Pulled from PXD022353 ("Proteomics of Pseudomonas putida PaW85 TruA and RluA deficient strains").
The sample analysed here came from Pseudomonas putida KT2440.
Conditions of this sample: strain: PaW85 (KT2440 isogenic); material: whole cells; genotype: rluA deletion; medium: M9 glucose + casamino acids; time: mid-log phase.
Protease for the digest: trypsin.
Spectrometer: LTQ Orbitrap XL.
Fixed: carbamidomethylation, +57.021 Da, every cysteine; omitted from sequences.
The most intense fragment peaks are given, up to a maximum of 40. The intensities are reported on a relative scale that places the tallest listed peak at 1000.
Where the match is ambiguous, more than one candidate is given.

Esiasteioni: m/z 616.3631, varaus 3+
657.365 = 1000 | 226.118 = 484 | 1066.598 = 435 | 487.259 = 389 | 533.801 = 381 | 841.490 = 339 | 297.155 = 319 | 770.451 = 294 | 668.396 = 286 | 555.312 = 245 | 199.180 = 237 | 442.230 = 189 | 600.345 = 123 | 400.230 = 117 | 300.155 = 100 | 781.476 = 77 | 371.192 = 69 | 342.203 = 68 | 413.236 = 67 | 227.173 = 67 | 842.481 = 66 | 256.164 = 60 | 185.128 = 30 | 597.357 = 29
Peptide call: LLDALAAIPQALGISPQR 99%
PTMs: none | Mass error: -0.1 ppm | Explained intensity: 91% | Protein: Ribosomal RNA large subunit methyltransferase K/L (rlmL, Q88L39) | Protein's organism: Pseudomonas putida | Neutral mass: 1846.067 Da | Stretches of unproven order: L5-A6, P9-Q10, P16-R18
Peaks accounted for:
400.230	y3
487.259	y4
600.345	y5
657.365	y6
770.451	y7
841.490	y8
1066.598	y10
533.801	y10++
227.173	b2
342.203	b3
413.236	b4
597.357	b6
668.396	b7
781.476	b8
199.180	a2
185.128	internal AL
226.118	internal PQ
256.164	internal ALA
297.155	internal PQA
300.155	internal LDA
371.192	internal DALA